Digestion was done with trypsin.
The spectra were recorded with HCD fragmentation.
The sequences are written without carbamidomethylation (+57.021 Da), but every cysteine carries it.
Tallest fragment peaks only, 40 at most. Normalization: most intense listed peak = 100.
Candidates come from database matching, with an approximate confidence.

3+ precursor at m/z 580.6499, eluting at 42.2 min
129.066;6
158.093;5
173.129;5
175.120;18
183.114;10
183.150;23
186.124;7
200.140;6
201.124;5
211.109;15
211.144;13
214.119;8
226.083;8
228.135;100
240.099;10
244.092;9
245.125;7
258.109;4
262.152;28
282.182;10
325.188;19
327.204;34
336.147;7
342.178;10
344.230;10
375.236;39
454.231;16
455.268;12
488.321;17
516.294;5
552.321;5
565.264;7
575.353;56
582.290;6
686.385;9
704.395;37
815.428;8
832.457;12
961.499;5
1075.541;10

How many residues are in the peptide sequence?
The peptide is 15 residues long.

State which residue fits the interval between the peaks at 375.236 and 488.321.
Observed 113.085, residue mass 113.084, matched to leucine or isoleucine (L/I).

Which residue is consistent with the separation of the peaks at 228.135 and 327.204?
Observed 99.069, residue mass 99.068, matched to valine (V).

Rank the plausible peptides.
INVQPLNEQESLLSR, probability 99%

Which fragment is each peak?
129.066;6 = ?
158.093;5 = y1-NH3
173.129;5 = internal-SL-CO
175.120;18 = y1
183.114;10 = internal-SL-H2O
183.150;23 = internal-PL-CO
186.124;7 = internal-NV-CO
200.140;6 = a2
201.124;5 = internal-SL
211.109;15 = b2-NH3
211.144;13 = internal-PL
214.119;8 = internal-NV
226.083;8 = internal-NE-H2O
228.135;100 = b2
240.099;10 = internal-EQ-H2O
244.092;9 = internal-NE
245.125;7 = y2-NH3
258.109;4 = internal-EQ
262.152;28 = y2
282.182;10 = ?
325.188;19 = internal-VQP
327.204;34 = b3
336.147;7 = ?
342.178;10 = internal-NVQ
344.230;10 = ?
375.236;39 = y3
454.231;16 = internal-PLNE
455.268;12 = b4
488.321;17 = y4
516.294;5 = ?
552.321;5 = b5
565.264;7 = ?
575.353;56 = y5
582.290;6 = internal-PLNEQ
686.385;9 = y6-H2O
704.395;37 = y6
815.428;8 = y7-NH3
832.457;12 = y7
961.499;5 = y8
1075.541;10 = y9

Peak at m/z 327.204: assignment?
The identity of the m/z 327.204 peak is b3: the first 3 residues (INV), charge 1+.

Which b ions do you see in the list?
b2, b3, b4 and b5.

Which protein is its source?
Tubby-related protein 2 (TULP2, O00295), residues 419 to 433.